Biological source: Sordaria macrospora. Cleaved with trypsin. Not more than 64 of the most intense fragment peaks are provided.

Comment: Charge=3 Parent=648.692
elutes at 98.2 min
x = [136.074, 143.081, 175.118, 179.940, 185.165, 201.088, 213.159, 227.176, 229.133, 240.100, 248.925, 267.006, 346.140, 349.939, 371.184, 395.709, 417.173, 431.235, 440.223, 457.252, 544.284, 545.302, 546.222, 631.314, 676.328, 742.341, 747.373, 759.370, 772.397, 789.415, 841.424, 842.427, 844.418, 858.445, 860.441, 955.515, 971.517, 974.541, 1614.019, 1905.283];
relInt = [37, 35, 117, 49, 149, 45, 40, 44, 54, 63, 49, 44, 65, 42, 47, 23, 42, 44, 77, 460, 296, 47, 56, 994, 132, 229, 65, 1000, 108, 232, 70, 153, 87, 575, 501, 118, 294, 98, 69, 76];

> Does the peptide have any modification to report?
No.

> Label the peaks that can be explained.
mz,ion
136.074,immonium Y
143.081,int. AA
175.118,y1
185.165,int. LV-CO
201.088,int. AE
213.159,int. LV
227.176,int. IL
229.133,y4²⁺
346.140,b3-NH3
371.184,y7-H2O²⁺
417.173,b4-NH3
440.223,y4-NH3
457.252,y4
544.284,y5
546.222,b5-NH3
631.314,y6
676.328,b6
742.341,y7-NH3
759.370,y7
772.397,b7-NH3
789.415,b7
841.424,y8-NH3
842.427,b8-H2O
858.445,y8
860.441,b8
955.515,b9-H2O
971.517,y9

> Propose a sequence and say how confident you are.
QYAAEILAILVQSSPANR (almost certain, 99%)

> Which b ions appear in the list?
b6, b7 and b8.

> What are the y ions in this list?
y1, y4, y5, y6, y7, y8 and y9.

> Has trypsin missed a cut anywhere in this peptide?
None present.